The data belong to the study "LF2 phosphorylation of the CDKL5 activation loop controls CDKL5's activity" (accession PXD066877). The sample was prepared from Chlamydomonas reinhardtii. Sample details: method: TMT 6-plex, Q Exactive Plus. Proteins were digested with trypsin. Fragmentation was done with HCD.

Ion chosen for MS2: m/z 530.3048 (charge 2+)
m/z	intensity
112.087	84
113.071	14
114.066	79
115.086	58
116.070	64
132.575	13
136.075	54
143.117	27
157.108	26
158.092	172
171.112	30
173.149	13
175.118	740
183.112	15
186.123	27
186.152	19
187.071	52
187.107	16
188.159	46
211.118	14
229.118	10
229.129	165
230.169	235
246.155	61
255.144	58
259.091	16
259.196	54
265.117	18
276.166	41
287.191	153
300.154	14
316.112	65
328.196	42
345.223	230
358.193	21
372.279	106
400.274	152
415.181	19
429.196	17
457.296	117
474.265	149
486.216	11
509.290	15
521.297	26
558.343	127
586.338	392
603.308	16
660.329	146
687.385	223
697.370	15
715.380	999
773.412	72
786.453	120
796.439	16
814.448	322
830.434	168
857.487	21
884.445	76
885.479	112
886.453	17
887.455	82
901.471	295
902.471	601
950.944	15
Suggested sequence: (+229.16)-GIGEEVAR
ID confidence: firm
Calculated monoisotopic mass: 1058.5923 Da | Error: +2.6 ppm | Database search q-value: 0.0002 | Neutral mass: 1058.595 Da
Assignments:
- 112.087: Imm-R-NH3
- 143.117: internal IG-CO
- 157.108: y1-H2O
- 158.092: y1-NH3
- 171.112: internal IG
- 175.118: y1
- 187.071: internal GE
- 229.118: internal EV
- 229.129: y2-NH3
- 230.169: whole tag
- 246.155: y2
- 259.091: internal EE
- 259.196: a1
- 287.191: b1
- 300.154: internal IGE
- 316.112: internal GEE
- 328.196: y3-NH3
- 345.223: y3
- 372.279: a2
- 400.274: b2
- 415.181: internal GEEV
- 429.196: internal IGEE
- 457.296: b3
- 474.265: y4
- 521.297: p-H2O++
- 558.343: a4
- 586.338: b4
- 603.308: y5
- 660.329: y6
- 687.385: a5
- 697.370: b5-H2O
- 715.380: b5
- 773.412: y7
- 786.453: a6
- 796.439: b6-H2O
- 814.448: b6
- 857.487: a7
- 885.479: b7